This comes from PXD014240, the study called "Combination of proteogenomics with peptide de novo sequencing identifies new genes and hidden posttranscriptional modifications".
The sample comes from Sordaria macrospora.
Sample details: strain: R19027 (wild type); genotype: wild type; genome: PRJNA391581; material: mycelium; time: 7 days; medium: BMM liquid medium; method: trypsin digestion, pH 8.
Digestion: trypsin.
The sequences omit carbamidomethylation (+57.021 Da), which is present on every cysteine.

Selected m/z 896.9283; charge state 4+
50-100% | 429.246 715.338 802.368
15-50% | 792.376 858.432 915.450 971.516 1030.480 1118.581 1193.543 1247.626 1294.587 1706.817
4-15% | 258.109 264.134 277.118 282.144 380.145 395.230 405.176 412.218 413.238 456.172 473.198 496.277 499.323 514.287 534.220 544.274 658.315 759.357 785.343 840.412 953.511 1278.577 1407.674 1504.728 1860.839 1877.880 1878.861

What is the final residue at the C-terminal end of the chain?
Lysine, i.e. K.

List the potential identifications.
GDSNVKGTVIFEQESESAPTTITYDISGNDPNAK - 99%

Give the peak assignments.
802.37 = y8, 429.25 = y4, 715.34 = y7, 1030.48 = y10, 1294.59 = y12, 971.52 = b10, 1193.54 = y11, 915.45 = y9, 1247.63 = b12, 858.43 = b9, 1706.82 = y16, 1118.58 = b11, 380.15 = TYD internal, 658.32 = b7, 1504.73 = b14, 1407.67 = y13, 258.11 = EQ internal, 277.12 = FE internal, 405.18 = FEQ internal, 785.34 = y8-NH3, 544.27 = y5, 473.20 = b5, 1878.86 = b18, 456.17 = b5-NH3, 514.29 = PTTIT internal, 759.36 = b8, 953.51 = b10-H2O, 413.24 = PTTI internal, 412.22 = y4-NH3, 534.22 = FEQE internal

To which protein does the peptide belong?
Superoxide dismutase [Cu-Zn] (SMACR_05035, A0A8S9A5J0), residues 10 to 43.